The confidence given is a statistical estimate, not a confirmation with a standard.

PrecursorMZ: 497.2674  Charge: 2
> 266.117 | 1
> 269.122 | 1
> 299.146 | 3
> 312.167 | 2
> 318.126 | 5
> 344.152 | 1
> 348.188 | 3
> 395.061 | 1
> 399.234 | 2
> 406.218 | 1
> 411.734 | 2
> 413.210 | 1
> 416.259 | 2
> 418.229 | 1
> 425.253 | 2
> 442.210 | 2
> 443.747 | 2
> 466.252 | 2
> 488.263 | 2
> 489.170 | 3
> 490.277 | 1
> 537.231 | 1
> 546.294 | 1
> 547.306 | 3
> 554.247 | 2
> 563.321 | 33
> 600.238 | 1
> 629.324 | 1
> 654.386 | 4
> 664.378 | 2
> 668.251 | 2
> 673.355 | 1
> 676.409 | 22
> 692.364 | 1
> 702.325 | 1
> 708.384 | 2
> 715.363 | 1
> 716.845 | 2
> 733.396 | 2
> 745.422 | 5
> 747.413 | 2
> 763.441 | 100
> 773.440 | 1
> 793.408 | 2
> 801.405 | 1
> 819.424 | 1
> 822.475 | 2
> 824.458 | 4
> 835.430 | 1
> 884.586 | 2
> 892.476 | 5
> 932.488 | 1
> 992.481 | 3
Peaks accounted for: y3 (416.259); y4 (563.321); y5 (676.409); y6 (763.441); y7 (892.476); b3 (318.126); b7 (819.424); y3-NH3 (399.234); y4-NH3 (546.294); y6-H2O (745.422); b4-H2O (413.210); b6-H2O (673.355); b7-H2O (801.405); precursor-H2O²⁺ (488.263); internal SLF (348.188)
Call: TESLFLQR (0.99)
Mods: none
Chemical formula: C44H72N12O14
Matched intensity: 73%
Bond coverage: 6 of 7
Organism: Periconia digitata
Neutral mass: 992.520 Da
Order not fixed by the main ion series: L6-Q7

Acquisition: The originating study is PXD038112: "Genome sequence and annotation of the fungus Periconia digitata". The sample analysed here came from Periconia digitata. Sample details: strain: Y3 (CNCM I-4278); material: mycelium. Digestion was done with trypsin. Instrument = timsTOF Pro.